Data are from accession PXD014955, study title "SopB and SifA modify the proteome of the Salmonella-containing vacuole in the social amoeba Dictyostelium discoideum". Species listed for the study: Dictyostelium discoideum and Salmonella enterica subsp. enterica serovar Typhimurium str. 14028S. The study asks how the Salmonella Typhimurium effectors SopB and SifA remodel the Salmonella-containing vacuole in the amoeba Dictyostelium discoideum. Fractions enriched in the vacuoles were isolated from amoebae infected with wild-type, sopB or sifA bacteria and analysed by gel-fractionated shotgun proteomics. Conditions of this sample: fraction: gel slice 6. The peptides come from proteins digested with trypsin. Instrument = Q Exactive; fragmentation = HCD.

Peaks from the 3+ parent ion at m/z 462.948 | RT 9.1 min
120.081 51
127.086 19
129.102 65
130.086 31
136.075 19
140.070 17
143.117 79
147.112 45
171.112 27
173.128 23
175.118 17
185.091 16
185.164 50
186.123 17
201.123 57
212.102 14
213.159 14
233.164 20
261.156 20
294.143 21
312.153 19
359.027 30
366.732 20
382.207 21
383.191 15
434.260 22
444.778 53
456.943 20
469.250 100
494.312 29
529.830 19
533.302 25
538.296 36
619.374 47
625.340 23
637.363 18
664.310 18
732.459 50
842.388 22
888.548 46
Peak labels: [(147.112, "y1 +K"), (434.260, "y4 +STV"), (619.374, "y5 +K[Carbamidomethyl]"), (732.459, "y6 +I"), (366.732, "y6²⁺"), (888.548, "y8 +GV"), (444.778, "y8²⁺"), (494.312, "y9²⁺ +V"), (529.830, "y10²⁺ +A"), (129.102, "y1-H2O"), (130.086, "y1-NH3"), (212.102, "b2-H2O"), (312.153, "b3-NH3"), (382.207, "b4-H2O"), (383.191, "b4-NH3"), (538.296, "b6-H2O"), (637.363, "b7-H2O"), (456.943, "precursor-H2O³⁺"), (143.117, "int VA-CO"), (171.112, "int VA"), (173.128, "int TV-CO"), (185.164, "int VI-CO"), (201.123, "int TV"), (213.159, "int VI")]
Match: QTVAVGVIK[Carbamidomethyl]STVK - high
Elemental formula: C61H111N17O19
Explained intensity: 65%
Cleavages seen: 7 of 12
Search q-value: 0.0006
Organism: Dictyostelium discoideum
Measured neutral mass: 1385.822 Da
Order not shown by the fragments: Q1-V3, G6-V7, S10-V12